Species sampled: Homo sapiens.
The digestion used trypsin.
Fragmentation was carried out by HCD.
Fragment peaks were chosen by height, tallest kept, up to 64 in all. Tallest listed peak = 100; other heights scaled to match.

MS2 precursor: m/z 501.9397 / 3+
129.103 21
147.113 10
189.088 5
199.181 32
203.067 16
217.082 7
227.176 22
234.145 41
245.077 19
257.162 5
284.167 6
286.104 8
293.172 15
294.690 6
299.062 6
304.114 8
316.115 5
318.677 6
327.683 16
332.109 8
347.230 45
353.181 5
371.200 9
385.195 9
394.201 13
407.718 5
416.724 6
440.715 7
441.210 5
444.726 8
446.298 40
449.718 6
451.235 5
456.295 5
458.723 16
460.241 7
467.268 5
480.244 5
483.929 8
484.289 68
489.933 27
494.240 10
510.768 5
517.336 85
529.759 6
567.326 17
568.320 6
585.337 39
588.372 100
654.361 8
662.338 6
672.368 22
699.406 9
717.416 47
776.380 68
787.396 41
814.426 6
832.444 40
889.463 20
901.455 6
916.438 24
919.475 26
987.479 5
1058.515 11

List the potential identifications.
KQGGITSDQ[Deamidated]AAVISK - very high

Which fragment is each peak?
129.103: y1-H2O; 147.113: y1; 189.088: int(TS); 203.067: int(SD); 217.082: int(DQ[Deamidated]-CO); 234.145: y2; 245.077: int(DQ[Deamidated]); 257.162: b2; 284.167: b6-H2O 2+; 286.104: int(TSD-H2O); 293.172: b6 2+; 294.690: y6 2+; 304.114: int(TSD); 316.115: int(DQ[Deamidated]A); 327.683: b7-H2O 2+; 332.109: int(SDQ[Deamidated]); 347.230: y3; 385.195: b8-H2O 2+; 394.201: b8 2+; 407.718: y8-H2O 2+; 416.724: y8 2+; 446.298: y4; 449.718: b9-H2O 2+; 451.235: y9-H2O 2+; 456.295: a5; 458.723: b9 2+; 460.241: y9 2+; 484.289: b5; 494.240: b10 2+; 510.768: y10 2+; 517.336: y5; 529.759: b11 2+; 567.326: b6-H2O; 585.337: b6; 588.372: y6; 654.361: b7-H2O; 672.368: b7; 699.406: y7-H2O; 717.416: y7; 787.396: b8; 814.426: y8-H2O; 832.444: y8; 916.438: b9; 919.475: y9; 987.479: b10; 1058.515: b11

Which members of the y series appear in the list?
y1, y2, y3, y4, y5, y6, y7, y8, y9 and y10.

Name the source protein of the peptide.
COMM domain-containing protein 1 (COMMD1, Q8N668), residues 82 to 96.

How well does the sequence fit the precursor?
Error in ppm: +2.1 (calculated m/z 501.9386).

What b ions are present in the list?
b2, b5, b6, b7, b8, b9, b10 and b11.